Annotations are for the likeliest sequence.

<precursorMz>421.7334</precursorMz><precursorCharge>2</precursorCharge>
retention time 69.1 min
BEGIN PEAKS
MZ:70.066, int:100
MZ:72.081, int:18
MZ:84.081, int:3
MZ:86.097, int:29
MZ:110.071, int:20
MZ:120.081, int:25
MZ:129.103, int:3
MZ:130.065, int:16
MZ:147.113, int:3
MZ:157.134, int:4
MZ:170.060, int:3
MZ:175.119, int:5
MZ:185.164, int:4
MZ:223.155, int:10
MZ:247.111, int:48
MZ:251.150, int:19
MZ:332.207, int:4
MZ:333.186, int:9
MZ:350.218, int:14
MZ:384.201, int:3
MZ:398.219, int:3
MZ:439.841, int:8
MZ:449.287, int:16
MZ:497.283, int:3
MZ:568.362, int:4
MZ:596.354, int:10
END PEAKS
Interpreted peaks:
  175.119 y1+
  497.283 y4+
  596.354 y5+
  247.111 b2+
  70.066 immonium P
  72.081 immonium V
Best candidate: M[Oxidation]VVPPQR (90%)
PTMs: oxidation on M1; Calculated mass: 841.4480 Da; Precursor mass error: +5.0 ppm; Bond coverage: 3 of 6; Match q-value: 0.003; Precursor neutral mass: 841.452 Da; Order taken from the database: M1-V2, P4-Q6

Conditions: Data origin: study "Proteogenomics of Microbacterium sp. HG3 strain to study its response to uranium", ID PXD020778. The sample originates from Microbacterium sp. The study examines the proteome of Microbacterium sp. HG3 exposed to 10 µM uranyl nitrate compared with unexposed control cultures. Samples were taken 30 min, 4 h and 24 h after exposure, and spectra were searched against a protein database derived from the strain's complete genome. Sample conditions: strain: HG3. The proteins underwent trypsin digestion. Instrument for these spectra: Q Exactive HF.